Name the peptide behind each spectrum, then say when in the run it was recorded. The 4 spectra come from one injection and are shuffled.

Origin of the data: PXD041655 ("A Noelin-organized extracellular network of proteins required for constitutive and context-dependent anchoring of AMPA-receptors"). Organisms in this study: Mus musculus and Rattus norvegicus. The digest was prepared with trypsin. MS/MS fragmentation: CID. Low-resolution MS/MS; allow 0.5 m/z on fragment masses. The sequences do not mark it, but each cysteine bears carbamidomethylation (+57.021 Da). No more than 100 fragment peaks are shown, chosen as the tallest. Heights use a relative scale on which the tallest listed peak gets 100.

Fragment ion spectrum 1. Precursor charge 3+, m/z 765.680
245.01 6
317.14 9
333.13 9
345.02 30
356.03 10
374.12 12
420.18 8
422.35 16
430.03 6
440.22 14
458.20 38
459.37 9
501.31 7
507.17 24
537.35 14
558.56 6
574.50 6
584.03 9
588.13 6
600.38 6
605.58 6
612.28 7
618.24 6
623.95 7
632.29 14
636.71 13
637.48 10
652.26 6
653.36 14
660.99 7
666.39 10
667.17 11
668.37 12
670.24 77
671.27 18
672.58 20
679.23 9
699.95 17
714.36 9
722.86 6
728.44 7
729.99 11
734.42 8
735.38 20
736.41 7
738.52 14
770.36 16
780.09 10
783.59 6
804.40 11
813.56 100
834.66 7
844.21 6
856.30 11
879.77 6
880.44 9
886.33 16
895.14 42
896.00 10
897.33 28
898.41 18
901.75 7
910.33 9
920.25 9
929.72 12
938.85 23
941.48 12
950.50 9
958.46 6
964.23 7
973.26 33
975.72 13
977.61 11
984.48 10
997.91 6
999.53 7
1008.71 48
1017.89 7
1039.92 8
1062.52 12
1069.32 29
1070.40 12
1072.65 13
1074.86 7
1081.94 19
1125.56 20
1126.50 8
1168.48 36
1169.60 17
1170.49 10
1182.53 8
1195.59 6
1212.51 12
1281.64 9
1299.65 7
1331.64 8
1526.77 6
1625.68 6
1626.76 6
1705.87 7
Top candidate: STGVLPTNPEESWQVYSSAQD
ID confidence: 0.99
Fragment ions: 813.56 -> b15++; 670.24 -> y6; 1008.71 -> b19-H2O++; 895.14 -> b16++; 458.20 -> b5; 973.26 -> b18-H2O++; 345.02 -> b4; 897.33 -> y8; 507.17 -> y5; 1125.56 -> b11; 1081.94 -> b20++; 671.27 -> y6 13C; 898.41 -> y8 13C; 699.95 -> b13++; 770.36 -> b8; 537.35 -> b6-H2O; 440.22 -> b5-H2O; 1072.65 -> b20-H2O++; 1212.51 -> b12; 804.40 -> b15-H2O++; 333.13 -> y3; 459.37 -> b5 13C; 317.14 -> a4; 420.18 -> y4; 1126.50 -> b11 13C; 1299.65 -> y11; 1625.68 -> b15; 1526.77 -> b14; 1626.76 -> b15 13C; 1195.59 -> b12-NH3; 652.26 -> y6-H2O; 245.01 -> y2-NH3
tR = 62.9 min

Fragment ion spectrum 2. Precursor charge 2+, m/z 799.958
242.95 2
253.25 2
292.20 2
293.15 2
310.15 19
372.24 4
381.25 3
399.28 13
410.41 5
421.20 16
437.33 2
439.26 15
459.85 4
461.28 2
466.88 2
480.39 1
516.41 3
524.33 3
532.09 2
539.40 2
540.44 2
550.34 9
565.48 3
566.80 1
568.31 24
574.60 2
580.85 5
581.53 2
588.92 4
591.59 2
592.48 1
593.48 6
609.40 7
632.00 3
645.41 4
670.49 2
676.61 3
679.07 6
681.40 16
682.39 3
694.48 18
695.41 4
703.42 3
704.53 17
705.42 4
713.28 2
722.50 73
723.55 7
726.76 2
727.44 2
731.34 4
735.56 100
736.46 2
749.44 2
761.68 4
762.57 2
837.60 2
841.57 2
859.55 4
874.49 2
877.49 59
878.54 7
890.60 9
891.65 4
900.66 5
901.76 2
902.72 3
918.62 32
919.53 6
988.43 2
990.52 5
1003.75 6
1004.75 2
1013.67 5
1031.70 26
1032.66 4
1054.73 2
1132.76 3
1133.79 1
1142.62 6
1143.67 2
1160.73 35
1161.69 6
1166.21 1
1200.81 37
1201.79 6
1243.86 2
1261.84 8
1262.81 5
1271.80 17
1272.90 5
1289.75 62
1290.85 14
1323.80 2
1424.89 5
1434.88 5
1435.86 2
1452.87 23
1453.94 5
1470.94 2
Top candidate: ELRPLIPVLEEYK
ID confidence: 0.99
Fragment ions: 735.56 -> y12++; 722.50 -> b6; 1289.75 -> b11; 877.49 -> y7; 1200.81 -> y10; 1160.73 -> b10; 918.62 -> b8; 1031.70 -> b9; 568.31 -> y4; 1452.87 -> b12; 310.15 -> y2; 694.48 -> a6; 704.53 -> b6-H2O; 1271.80 -> b11-H2O; 681.40 -> y5; 421.20 -> y3-H2O; 439.26 -> y3; 1290.85 -> b11 13C; 399.28 -> b3; 550.34 -> y4-H2O; 890.60 -> a8; 1261.84 -> a11; 878.54 -> y7 13C; 723.55 -> b6 13C; 609.40 -> b5; 1161.69 -> b10 13C; 919.53 -> b8 13C; 679.07 -> y11++; 1003.75 -> a9; 1201.79 -> y10 13C; 1013.67 -> b9-H2O; 990.52 -> y8; 900.66 -> b8-H2O; 1434.88 -> b12-H2O; 1424.89 -> a12; 1453.94 -> b12 13C; 1032.66 -> b9 13C; 859.55 -> y7-H2O; 682.39 -> y5 13C; 1132.76 -> a10; 381.25 -> b3-H2O; 292.20 -> y2-H2O; 901.76 -> b8-H2O 13C
tR = 63.4 min

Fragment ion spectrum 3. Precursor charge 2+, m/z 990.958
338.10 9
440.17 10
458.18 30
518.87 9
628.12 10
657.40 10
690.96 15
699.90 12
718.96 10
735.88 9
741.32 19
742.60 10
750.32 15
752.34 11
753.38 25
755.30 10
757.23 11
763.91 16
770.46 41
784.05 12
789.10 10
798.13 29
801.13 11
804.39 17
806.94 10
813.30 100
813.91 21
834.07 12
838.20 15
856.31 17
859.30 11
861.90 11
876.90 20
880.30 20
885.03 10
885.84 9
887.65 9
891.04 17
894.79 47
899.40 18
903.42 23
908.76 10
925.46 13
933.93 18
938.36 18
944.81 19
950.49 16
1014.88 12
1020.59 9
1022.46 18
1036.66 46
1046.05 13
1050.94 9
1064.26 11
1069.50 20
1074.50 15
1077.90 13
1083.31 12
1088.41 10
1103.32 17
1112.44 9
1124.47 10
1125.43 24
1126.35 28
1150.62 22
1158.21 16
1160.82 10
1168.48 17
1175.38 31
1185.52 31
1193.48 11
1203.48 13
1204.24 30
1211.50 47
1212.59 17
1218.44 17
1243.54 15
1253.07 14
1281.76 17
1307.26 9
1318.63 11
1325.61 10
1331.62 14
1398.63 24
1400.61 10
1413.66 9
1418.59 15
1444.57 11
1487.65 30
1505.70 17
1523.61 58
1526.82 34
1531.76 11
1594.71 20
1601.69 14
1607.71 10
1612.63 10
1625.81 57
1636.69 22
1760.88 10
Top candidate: STGVLPTNPEESWQVYSS
ID confidence: 0.99
Fragment ions: 1523.61 -> y13; 1625.81 -> b15; 1211.50 -> y10; 770.46 -> b8; 1526.82 -> b14; 458.18 -> b5; 753.38 -> b8-NH3; 1125.43 -> b11; 1398.63 -> b13; 1636.69 -> y14; 856.31 -> y7; 752.34 -> b8-H2O or y6-NH3; 1193.48 -> y10-H2O; 1325.61 -> y11; 440.17 -> b5-H2O; 1607.71 -> b15-H2O; 338.10 -> y3-H2O
tR = 62.6 min

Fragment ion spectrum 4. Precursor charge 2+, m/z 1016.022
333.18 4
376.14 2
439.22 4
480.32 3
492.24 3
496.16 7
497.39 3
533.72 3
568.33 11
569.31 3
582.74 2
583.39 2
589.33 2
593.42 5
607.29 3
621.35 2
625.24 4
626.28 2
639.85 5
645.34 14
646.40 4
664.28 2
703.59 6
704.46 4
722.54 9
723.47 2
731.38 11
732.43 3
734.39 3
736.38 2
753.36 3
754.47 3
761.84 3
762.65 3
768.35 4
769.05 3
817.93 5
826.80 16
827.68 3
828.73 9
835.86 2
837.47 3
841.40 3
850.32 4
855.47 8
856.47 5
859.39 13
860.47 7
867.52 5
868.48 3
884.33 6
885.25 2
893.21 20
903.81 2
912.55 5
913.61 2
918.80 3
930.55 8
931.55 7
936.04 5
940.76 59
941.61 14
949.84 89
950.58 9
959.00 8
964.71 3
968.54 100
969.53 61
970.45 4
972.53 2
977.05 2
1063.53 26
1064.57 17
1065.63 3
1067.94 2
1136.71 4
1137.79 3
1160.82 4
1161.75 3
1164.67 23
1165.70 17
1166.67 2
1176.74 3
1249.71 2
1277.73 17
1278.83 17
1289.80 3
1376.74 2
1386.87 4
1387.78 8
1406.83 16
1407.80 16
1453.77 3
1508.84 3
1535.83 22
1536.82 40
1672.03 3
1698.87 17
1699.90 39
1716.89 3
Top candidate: MDELRPLIPVLEEYKAD
ID confidence: 0.99
Fragment ions: 968.54 -> b8; 969.53 -> b8 13C; 940.76 -> b16-H2O++; 1063.53 -> y9; 1164.67 -> b10; 1535.83 -> b13; 893.21 -> y15++; 1165.70 -> b10 13C; 1698.87 -> b14; 1064.57 -> y9 13C; 1277.73 -> b11; 1278.83 -> b11 13C; 1407.80 -> b12 13C; 1406.83 -> b12; 645.34 -> b5; 950.58 -> y16++ or b8-H2O; 828.73 -> y14++; 855.47 -> b7; 496.16 -> y4; 867.52 -> y7; 856.47 -> b7 13C; 1386.87 -> y12; 333.18 -> y3; 646.40 -> b5 13C; 1136.71 -> a10; 625.24 -> y5; 1065.63 -> b9; 754.47 -> y6; 1176.74 -> y10; 607.29 -> y5-H2O; 868.48 -> y7 13C; 1289.80 -> y11; 837.47 -> b7-H2O; 736.38 -> y6-H2O; 1249.71 -> a11; 376.14 -> b3
tR = 70.9 min